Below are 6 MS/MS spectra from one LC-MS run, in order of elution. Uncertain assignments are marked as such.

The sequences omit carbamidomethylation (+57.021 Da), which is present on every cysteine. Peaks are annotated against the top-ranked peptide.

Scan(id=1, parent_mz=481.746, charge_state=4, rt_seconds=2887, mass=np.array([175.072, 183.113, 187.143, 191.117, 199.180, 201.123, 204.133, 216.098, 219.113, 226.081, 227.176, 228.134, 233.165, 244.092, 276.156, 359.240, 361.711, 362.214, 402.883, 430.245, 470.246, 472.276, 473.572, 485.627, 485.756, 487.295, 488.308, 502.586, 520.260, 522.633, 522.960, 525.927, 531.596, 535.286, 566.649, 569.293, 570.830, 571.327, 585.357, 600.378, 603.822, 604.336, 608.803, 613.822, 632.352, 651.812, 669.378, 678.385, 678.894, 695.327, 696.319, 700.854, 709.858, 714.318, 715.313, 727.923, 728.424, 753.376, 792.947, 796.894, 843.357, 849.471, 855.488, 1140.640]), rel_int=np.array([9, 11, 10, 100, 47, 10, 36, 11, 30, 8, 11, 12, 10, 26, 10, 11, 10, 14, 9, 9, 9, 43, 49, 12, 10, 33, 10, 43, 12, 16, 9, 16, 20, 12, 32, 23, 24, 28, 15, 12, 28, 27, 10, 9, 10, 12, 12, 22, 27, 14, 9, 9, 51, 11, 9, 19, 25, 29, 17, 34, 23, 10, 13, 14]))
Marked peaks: 204.133 [y2] | 485.756 [y9^2] | 535.286 [y10^2] | 603.822 [y11^2] | 402.883 [y11^3] | 709.858 [y13^2] | 473.572 [y13^3] | 753.376 [y14^2] | 502.586 [y14^3] | 796.894 [y15^2] | 531.596 [y15^3] | 569.293 [y16^3] | 219.113 [b2] | 700.854 [y13-H2O^2] | 191.117 [a2]
Assignment: AFLSSPDHVNRPINGN[+0.9840]GK
Estimated confidence: low, 60%
Other candidates: AFLSSPDHVNRPIN[+0.9840]GNGK [very low, 20%]; AFLSSPDHVN[+0.9840]RPINGNGK [very low, 5%]
The site of the modification is ambiguous.
Neutral mass: 1922.955 Da

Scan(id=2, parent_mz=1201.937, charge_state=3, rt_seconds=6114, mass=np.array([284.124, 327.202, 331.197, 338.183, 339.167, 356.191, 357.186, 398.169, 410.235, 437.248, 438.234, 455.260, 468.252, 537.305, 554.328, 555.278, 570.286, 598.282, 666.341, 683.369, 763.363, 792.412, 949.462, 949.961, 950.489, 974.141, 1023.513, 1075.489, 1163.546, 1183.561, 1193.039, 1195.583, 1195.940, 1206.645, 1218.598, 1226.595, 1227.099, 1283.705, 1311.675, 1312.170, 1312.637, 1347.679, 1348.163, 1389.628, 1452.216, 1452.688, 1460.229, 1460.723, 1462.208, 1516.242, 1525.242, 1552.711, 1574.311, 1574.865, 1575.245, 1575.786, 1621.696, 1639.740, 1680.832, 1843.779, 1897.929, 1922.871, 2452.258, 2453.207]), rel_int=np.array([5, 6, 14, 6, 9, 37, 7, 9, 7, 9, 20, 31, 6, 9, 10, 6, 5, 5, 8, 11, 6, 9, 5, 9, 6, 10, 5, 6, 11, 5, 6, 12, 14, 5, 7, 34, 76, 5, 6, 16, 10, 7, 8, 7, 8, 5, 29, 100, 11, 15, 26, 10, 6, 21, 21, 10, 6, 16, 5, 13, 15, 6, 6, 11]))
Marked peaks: 331.197 [y3] | 1897.929 [y18] | 949.462 [y18^2] | 1226.595 [y24^2] | 1460.229 [y29^2] | 356.191 [b3] | 455.260 [b4] | 554.328 [b5] | 683.369 [b6] | 1516.242 [y30-NH3^2] | 338.183 [b3-H2O] | 339.167 [b3-NH3] | 437.248 [b4-H2O] | 438.234 [b4-NH3] | 537.305 [b5-NH3] | 666.341 [b6-NH3] | 1218.598 [b24-H2O^2] | 1195.583 [precursor-NH3^3] | 327.202 [internal-NLV] | 555.278 [internal-PGAVTE] | 949.961 [y18^2 iso1] | 1227.099 [y24^2 iso1] | 1460.723 [y29^2 iso1]
Assignment: QNLVVEPEAGLPGAVTEPELSEHGFQAEAATVSPK picked at isotope +2
Estimated confidence: low, 55%
Other candidates: QNLVVEPEAGLPGAVTEPELSEHGFQ[+0.9840]AEAATVSPK picked at isotope +1 [very low, 5%]
Deamidation and a 13C precursor both add about 1 Da.
Neutral mass: 3602.789 Da (M+2 peak)

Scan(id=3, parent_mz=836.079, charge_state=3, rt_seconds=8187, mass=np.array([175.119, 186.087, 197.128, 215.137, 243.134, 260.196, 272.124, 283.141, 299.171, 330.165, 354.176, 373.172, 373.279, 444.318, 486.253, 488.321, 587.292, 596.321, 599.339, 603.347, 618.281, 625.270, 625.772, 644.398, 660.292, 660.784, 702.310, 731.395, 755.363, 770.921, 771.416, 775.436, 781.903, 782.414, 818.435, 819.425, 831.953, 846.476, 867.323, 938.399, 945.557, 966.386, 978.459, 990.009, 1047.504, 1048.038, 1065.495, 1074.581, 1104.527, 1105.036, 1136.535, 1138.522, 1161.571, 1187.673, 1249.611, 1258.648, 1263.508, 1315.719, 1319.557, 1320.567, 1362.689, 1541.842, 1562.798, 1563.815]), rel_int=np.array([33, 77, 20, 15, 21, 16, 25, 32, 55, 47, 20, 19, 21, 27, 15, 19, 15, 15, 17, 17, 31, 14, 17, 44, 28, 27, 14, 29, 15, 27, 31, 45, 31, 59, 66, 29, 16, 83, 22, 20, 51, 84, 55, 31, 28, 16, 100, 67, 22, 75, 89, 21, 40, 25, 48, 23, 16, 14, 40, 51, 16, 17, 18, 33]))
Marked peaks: 260.196 [y2] | 373.279 [y3] | 444.318 [y4] | 644.398 [y6] | 775.436 [y7] | 846.476 [y8] | 945.557 [y9] | 1074.581 [y10] | 1187.673 [y11] | 1315.719 [y13] | 770.921 [y16^2] | 1104.527 [y22^2] | 186.087 [b2] | 299.171 [b3] | 867.323 [b8] | 966.386 [b9] | 1319.557 [b14] | 938.399 [a9] | 272.124 [internal-AEA] | 283.141 [internal-PGAG] | 354.176 [internal-PGAGA] | 771.416 [y16^2 iso1] | 1320.567 [b14 iso1]
Assignment: NAIDDGCVVPGAGAIEVAMAEALIK and a sodium ion in place of a proton (+21.982 Da), position not fixed by the fragments
Estimated confidence: fairly high, 90%
Neutral mass: 2505.215 Da

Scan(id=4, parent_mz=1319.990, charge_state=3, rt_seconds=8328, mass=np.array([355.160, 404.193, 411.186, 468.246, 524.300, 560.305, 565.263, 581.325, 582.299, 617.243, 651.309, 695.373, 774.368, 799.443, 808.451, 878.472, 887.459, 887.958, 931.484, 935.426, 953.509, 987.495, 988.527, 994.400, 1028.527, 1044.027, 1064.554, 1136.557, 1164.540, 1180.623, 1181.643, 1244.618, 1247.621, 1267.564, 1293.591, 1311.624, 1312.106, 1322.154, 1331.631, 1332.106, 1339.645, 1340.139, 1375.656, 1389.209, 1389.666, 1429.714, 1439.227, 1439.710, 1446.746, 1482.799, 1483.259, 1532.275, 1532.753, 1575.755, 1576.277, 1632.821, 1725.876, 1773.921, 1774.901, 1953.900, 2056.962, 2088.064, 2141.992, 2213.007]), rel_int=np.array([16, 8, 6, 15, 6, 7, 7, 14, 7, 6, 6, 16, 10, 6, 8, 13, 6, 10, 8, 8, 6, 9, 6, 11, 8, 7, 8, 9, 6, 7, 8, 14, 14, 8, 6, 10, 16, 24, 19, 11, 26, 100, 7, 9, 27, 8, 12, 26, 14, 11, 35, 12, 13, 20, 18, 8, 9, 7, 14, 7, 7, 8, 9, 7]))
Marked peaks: 560.305 [y5] | 935.426 [y8] | 1340.139 [y24^2] | 1389.666 [y25^2] | 1439.227 [y26^2] | 1575.755 [y28^2] | 582.299 [b5] | 695.373 [b6] | 808.451 [b7] | 1180.623 [b10] | 1331.631 [y24-NH3^2] | 565.263 [b5-NH3] | 878.472 [b8-NH3] | 1064.554 [b9-NH3] | 1389.209 [b25-H2O^2] | 355.160 [internal-PQE] | 468.246 [internal-PQEL]
Assignment: LNPQELLSWVVPN[+0.9840]NQGIAQEEALHLIDEMDLNADK
Estimated confidence: very low, 20%
Other candidates: LNPQELLSWVVPNN[+0.9840]QGIAQEEALHLIDEMDLNADK [very low, 20%]; LNPQELLSWVVPNNQGIAQ[+0.9840]EEALHLIDEMDLNADK [very low, 10%]; LNPQELLSWVVPNNQ[+0.9840]GIAQEEALHLIDEMDLNADK [very low, 5%]
The site of the modification is ambiguous.
Neutral mass: 3956.948 Da

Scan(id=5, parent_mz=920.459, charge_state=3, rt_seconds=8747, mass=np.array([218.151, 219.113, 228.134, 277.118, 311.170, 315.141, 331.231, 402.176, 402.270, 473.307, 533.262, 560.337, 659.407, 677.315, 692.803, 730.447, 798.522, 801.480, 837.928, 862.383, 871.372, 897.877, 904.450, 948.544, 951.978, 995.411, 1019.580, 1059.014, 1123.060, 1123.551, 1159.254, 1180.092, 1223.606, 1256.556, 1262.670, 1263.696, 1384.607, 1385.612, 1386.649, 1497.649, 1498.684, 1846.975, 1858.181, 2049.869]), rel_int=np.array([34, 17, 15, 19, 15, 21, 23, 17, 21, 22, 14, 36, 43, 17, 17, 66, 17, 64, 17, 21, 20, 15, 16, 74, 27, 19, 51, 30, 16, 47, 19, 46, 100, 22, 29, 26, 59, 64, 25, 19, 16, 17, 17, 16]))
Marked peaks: 218.151 [y2] | 331.231 [y3] | 402.270 [y4] | 473.307 [y5] | 560.337 [y6] | 659.407 [y7] | 730.447 [y8] | 801.480 [y9] | 948.544 [y10] | 1019.580 [y11] | 1262.670 [y13] | 1123.060 [y21^2] | 315.141 [b3] | 402.176 [b4] | 995.411 [b9] | 1384.607 [b12] | 862.383 [b8-H2O] | 219.113 [internal-AF] | 228.134 [internal-IN] | 277.118 [internal-FE] | 1385.612 [b12 iso1]
Assignment: AGWSLEDVDLFEINEAFAAVSAAIAK + a sodium ion in place of a proton (+21.982 Da) (site open)
Estimated confidence: fairly high, 90%
Neutral mass: 2758.355 Da

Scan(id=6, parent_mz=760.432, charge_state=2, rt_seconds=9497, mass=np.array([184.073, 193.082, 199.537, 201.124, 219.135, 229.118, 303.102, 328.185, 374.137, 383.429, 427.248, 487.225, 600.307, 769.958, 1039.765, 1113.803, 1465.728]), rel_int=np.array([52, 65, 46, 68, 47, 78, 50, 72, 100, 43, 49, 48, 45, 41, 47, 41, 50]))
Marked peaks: 193.082 [y2] | 229.118 [b2] | 328.185 [b3] | 427.248 [b4] | 201.124 [a2]
Assignment: DLVVLLFETALLSS
Estimated confidence: medium, 75%
Neutral mass: 1518.849 Da

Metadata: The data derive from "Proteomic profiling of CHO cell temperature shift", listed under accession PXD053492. Sample origin: Cricetulus griseus. enzyme=trypsin. The instrument was Orbitrap Eclipse, and the fragmentation method was HCD.